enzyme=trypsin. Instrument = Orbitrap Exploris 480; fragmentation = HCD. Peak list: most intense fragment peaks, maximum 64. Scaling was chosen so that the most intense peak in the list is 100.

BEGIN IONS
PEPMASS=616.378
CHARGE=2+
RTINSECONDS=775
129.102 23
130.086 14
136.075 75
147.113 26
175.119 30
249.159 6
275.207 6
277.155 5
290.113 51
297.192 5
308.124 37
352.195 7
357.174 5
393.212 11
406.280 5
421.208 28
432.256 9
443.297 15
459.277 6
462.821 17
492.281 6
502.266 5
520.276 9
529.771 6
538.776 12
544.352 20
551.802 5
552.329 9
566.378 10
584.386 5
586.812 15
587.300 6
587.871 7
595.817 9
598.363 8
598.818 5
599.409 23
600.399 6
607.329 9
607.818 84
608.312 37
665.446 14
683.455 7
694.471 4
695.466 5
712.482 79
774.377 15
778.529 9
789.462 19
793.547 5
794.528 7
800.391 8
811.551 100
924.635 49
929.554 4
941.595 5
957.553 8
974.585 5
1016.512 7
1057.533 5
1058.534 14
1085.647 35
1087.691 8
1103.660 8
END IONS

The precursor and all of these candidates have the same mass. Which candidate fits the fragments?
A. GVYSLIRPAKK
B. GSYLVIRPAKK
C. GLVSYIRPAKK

(B)
Matching the b and y ions to the spectrum gives 10 for A, 17 for B and 10 for C.

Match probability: 0.99
Interpreted peaks: y7 811.551, y6 712.482, imm. Y 136.075, b3-H2O 290.113, y8 924.635, b3 308.124, b10 1085.647, b4 421.208, y1 147.113, y1-H2O 129.102, y9^2+ 544.352, b7 789.462, y8^2+ 462.821, y4 443.297, y1-NH3 130.086, a4 393.212, b5 520.276, y9 1087.691, b9 957.553, y7-NH3 794.528, y10^2+ 587.871, int. YL-CO 249.159, a5 492.281, y2 275.207, int. YL 277.155, y7^2+ 406.280, b5-H2O 502.266, int. PAK 297.192, a9 929.554